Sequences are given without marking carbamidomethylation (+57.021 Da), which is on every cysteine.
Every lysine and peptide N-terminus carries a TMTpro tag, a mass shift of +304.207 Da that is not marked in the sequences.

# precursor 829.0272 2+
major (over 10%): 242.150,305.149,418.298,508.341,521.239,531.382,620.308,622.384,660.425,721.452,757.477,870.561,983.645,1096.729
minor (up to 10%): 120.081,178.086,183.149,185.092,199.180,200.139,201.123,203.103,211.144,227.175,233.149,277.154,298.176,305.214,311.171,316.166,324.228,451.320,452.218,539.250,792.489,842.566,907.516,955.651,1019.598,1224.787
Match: LLEPLIIQVTTL, firm, 99%
Modified residues: only the fixed ones | Elemental formula: C72[13C]7H138N14[15N]2O21 | Calculated mass: 1656.0398 Da | Precursor mass error: +0.0 ppm | Bond coverage: 9 of 11 | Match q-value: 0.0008 | Protein match: Catenin alpha-3 (CTNNA3, A0A9F2R4X3) | Position in protein: 27-38 | Taxon: Python bivittatus | Measured neutral mass: 1656.040 Da | Specificity: one end was not made by the enzyme | Residues the ladder does not order: V9-T10, T11-L12
Peaks accounted for: int. PL-CO = 183.149 | int. TT-H2O = 185.092 | int. LI-CO = 199.180 | int. VT = 201.123 | int. TT = 203.103 | int. PL = 211.144 | int. LI = 227.175 | y2 = 233.149 | int. IQ = 242.150 | whole tag = 305.214 | int. PLI = 324.228 | b1 = 418.298 | b2 = 531.382 | b3 = 660.425 | b4 = 757.477 | a5 = 842.566 | b5 = 870.561 | a6 = 955.651 | b6 = 983.645 | b7 = 1096.729 | b8 = 1224.787

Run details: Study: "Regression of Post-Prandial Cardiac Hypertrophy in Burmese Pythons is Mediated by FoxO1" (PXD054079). Sample source (organism): Python bivittatus. The sample was digested using trypsin. Instrument used: Q Exactive HF-X. Where isotope peaks gave a fragment's charge, it was converted to its singly charged m/z.